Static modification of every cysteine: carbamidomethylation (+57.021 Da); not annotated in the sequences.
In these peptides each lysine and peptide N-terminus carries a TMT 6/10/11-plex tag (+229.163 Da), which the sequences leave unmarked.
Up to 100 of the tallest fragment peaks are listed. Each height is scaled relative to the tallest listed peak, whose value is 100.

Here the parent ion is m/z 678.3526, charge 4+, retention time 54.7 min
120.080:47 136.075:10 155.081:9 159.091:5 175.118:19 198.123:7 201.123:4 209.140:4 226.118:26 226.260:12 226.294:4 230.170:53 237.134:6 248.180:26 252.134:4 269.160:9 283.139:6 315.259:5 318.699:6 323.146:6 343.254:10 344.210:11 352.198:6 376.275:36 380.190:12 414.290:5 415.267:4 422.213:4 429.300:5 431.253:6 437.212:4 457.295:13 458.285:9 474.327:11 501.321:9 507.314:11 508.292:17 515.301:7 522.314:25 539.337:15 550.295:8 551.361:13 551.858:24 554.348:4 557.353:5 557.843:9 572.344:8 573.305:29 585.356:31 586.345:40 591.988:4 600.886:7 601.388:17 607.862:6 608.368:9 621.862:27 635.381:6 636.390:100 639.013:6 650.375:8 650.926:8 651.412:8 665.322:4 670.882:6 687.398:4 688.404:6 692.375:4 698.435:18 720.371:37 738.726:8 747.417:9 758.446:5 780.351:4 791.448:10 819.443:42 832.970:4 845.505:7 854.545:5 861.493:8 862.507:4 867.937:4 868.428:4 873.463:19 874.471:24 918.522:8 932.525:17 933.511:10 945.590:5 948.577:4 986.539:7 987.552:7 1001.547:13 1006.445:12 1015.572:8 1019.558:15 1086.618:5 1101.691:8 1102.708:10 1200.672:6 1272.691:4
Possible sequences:
  NLQLFMENKQPEDDLFDR | 99%
Formula: C114[13C]8H190N28[15N]2O37S; Calculated monoisotopic mass: 2709.3838 Da; Precursor error: -0.9 ppm; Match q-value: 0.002; Source protein: DNA topoisomerase 1 (TOP1, P11387); Location: 550-567; Organism: Homo sapiens; Residues whose order the peaks leave open: M6-Q10, P11-E12, F16-D17
Assigned peaks: 175.118 -> y1; 437.212 -> y3; 550.295 -> y4; 665.322 -> y5; 780.351 -> y6; 1006.445 -> y8; 344.210 -> b1; 457.295 -> b2; 585.356 -> b3; 698.435 -> b4; 845.505 -> b5; 429.300 -> a2; 557.353 -> a3; 120.080 -> immonium F; 230.170 -> whole tag

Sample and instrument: Origin (species): Homo sapiens. Experimental condition: strain: SaOS-2; material: osteosarcoma cells; tmt mix: MST4 overexpression and empty vector control, three replicates each. Cleavage enzyme: trypsin. The mass spectrometer used was Orbitrap Fusion, with HCD as the fragmentation method.